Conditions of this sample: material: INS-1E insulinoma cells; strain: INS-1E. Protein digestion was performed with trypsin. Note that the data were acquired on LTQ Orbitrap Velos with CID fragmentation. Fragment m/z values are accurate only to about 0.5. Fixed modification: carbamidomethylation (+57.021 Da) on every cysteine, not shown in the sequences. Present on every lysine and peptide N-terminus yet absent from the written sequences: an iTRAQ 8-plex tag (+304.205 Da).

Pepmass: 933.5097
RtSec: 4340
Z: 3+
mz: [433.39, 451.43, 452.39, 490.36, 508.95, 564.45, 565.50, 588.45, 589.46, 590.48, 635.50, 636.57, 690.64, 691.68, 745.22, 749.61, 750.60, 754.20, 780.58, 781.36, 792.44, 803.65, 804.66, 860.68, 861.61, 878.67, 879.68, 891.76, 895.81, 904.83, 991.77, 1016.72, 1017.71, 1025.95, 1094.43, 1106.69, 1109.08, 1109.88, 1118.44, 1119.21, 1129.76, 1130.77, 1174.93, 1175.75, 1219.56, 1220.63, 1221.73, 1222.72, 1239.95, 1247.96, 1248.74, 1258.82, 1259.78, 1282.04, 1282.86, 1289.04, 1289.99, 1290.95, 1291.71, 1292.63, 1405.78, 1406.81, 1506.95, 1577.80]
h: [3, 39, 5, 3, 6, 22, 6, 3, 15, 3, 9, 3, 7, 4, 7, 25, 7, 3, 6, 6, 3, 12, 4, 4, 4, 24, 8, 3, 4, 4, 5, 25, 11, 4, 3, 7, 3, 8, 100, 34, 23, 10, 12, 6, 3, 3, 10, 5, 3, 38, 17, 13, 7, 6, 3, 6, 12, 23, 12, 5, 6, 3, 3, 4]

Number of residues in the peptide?
It contains 21 residues.

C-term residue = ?
The residue is lysine (K).

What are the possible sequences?
GAGVTLNVLEM(+15.99)TADDLENALK
Conf.: 99%

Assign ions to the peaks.
y1 = 451.43 | y1+i = 452.39 | b3 = 490.36 | y2 = 564.45 | y2+i = 565.50 | b4 = 589.46 | b4+i = 590.48 | y3 = 635.50 | y3+i = 636.57 | b5 = 690.64 | b5+i = 691.68 | y4 = 749.61 | y4+i = 750.60 | b12(2+) = 754.20 | b13-18(2+) = 780.58 | b6 = 803.65 | b6+i = 804.66 | y5-18 = 860.68 | y5 = 878.67 | y5+i = 879.68 | y6 = 991.77 | b8 = 1016.72 | b8+i = 1017.71 | y7 = 1106.69 | b19(2+) = 1118.44 | b9 = 1129.76 | b9+i = 1130.77 | b20(2+) or y19-18(2+) = 1174.93 | y8 = 1221.73 | y8+i = 1222.72 | b10 = 1258.82 | b10+i = 1259.78 | b11 = 1405.78 | b11+i = 1406.81 | b12 = 1506.95 | b13 = 1577.80

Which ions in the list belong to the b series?
b3, b4, b5, b6, b8, b9, b10, b11, b12, b13 and b19.